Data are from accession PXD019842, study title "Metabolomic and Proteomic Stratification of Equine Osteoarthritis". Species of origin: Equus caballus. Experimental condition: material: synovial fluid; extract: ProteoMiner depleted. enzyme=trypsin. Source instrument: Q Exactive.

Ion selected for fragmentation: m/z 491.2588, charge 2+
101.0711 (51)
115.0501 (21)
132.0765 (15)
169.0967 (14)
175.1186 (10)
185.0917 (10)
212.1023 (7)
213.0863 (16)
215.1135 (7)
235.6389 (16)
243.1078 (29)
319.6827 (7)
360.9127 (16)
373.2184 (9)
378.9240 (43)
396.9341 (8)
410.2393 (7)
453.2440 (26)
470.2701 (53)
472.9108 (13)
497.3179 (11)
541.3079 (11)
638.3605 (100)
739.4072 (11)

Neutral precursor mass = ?
980.503 Da, obtained as 2 × (m/z − 1.00728).

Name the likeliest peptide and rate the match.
{"GGQTPAPPTR": "99%"}

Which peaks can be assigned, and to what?
638.3605: y6
470.2701: y4
101.0711: Imm-Q
243.1078: b3
453.2440: y4-NH3
115.0501: b2
169.0967: PA internal
541.3079: y5
739.4072: y7
175.1186: y1
373.2184: y3
215.1135: a3
319.6827: y6^2

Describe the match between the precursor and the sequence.
theoretical_mz=491.2592; error=-0.9 ppm.

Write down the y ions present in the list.
y1, y3, y4, y5, y6 and y7.

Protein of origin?
Scinderin (SCIN, A0A3Q2KS36), residues 502 to 511.